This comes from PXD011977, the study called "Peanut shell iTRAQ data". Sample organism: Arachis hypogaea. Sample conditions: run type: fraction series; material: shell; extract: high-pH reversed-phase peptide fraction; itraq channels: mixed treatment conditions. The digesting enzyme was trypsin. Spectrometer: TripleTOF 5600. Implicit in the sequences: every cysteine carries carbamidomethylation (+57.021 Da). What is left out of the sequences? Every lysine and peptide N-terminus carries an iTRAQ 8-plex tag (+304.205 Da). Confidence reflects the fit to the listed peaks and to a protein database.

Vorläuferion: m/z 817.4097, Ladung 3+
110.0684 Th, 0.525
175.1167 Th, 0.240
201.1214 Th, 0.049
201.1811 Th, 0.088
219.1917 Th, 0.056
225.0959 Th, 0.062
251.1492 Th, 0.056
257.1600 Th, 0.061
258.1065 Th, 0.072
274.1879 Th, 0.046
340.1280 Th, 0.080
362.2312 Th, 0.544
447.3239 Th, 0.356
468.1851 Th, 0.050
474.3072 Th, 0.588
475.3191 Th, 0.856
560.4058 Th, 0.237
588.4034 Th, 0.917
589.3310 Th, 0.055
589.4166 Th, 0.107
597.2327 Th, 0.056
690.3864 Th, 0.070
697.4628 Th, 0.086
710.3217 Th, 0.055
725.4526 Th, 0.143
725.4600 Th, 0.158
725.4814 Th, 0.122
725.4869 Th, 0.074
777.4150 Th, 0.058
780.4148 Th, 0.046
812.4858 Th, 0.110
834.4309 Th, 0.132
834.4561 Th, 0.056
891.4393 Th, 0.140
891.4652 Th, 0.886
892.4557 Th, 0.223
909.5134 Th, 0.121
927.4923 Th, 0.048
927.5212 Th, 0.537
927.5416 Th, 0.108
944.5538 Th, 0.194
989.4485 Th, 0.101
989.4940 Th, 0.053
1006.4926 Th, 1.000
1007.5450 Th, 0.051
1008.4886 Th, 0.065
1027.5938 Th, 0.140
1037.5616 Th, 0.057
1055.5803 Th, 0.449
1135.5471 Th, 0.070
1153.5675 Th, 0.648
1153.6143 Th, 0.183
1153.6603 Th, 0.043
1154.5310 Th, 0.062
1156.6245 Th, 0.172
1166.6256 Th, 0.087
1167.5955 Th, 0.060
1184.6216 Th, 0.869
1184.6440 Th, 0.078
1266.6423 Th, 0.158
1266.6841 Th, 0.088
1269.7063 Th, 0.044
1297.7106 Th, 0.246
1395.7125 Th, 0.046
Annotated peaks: [(1006.49, "y10"), (588.40, "b3"), (891.47, "y9"), (1184.62, "b8"), (475.32, "b2"), (1153.57, "y11"), (474.31, "y4"), (362.23, "b1"), (927.52, "b6"), (110.07, "H immonium"), (1055.58, "b7"), (447.32, "a2"), (1297.71, "b9"), (175.12, "y1"), (560.41, "a3"), (1156.62, "a8"), (725.46, "b4"), (1266.64, "y12"), (834.43, "y8"), (909.51, "b6-18"), (812.49, "b5"), (989.45, "y10-17"), (1166.63, "b8-18"), (697.46, "a4"), (340.13, "internal-HSD"), (258.11, "internal-QQ(+0.98)"), (1135.55, "y11-18"), (690.39, "y6"), (257.16, "y2-17"), (1167.60, "b8-17"), (777.42, "y7"), (1037.56, "b7-18"), (251.15, "internal-LH"), (589.33, "y5"), (468.19, "internal-HSDQ"), (274.19, "y2"), (780.41, "b11^2"), (1269.71, "a9")]
Best hit: GLLHSDQQ(+0.98)LFN(+0.98)GGSTDSIVR (high)
PTMs: deamidation on Q8 and deamidation on N11
Monoisotopic mass: 2449.2392 Da
Precursor error: -13.0 ppm
Bonds covered: 18 of 19
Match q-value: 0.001
Neutral mass: 2449.207 Da
Order taken from the database: S17-I18